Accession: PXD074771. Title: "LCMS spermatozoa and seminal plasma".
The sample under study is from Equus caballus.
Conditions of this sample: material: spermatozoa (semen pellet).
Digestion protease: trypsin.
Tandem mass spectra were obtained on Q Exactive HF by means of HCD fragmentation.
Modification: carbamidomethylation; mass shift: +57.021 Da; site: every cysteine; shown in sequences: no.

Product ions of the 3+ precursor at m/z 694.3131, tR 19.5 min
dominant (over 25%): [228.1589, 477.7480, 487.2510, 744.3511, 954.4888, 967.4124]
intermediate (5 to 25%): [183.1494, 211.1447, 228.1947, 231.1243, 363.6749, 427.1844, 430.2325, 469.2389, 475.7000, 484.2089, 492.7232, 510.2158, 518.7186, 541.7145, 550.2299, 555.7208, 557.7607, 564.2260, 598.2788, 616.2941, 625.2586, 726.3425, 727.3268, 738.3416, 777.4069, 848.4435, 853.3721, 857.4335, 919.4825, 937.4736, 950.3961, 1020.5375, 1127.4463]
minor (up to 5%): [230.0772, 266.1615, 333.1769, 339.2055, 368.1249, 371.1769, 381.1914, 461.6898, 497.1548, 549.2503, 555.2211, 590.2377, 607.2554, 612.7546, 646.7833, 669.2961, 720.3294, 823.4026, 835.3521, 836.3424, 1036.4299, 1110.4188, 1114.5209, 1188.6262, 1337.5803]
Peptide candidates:
1) KHDEDIDNCPLQEGPGEK (very high)
Molecular formula: C85H133N25O34S
Matched intensity: 77%
Bonds covered: 13 of 17
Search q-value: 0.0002
Fragment ions: 183.1494 [int(PL-28)]; 211.1447 [int(PL)]; 230.0772 [int(DN)]; 266.1615 [b_2]; 333.1769 [y_3]; 339.2055 [int(PLQ)]; 363.6749 [y_7-18^2+]; 371.1769 [int(CPL)]; 381.1914 [b_3]; 427.1844 [b_7^2+]; 430.2325 [y_4]; 469.2389 [y_5-18]; 475.7000 [b_8-17^2+]; 477.7480 [y_9^2+]; 484.2089 [b_8^2+]; 487.2510 [y_5]; 549.2503 [y_10-17^2+]; 555.2211 [b_9-18^2+]; 557.7607 [y_10^2+]; 564.2260 [b_9^2+]; 598.2788 [y_6-18]; 612.7546 [b_10^2+]; 616.2941 [y_6]; 625.2586 [b_5]; 669.2961 [b_11^2+]; 720.3294 [b_6-18]; 726.3425 [y_7-18]; 727.3268 [y_7-17]; 738.3416 [b_6]; 744.3511 [y_7]; 835.3521 [b_7-18]; 836.3424 [b_7-17]; 853.3721 [b_7]; 857.4335 [y_8]; 954.4888 [y_9]; 967.4124 [b_8]; 1110.4188 [b_9-17]; 1114.5209 [y_10]; 1127.4463 [b_9]; 1337.5803 [b_11]
Probably co-isolated: M(+15.99)GYTAAGTSTNGLK (2+, m/z 694.33): 368.1249 [b_3]; 777.4069 [y_8]; 848.4435 [y_9]; 919.4825 [y_10]; 1020.5375 [y_11]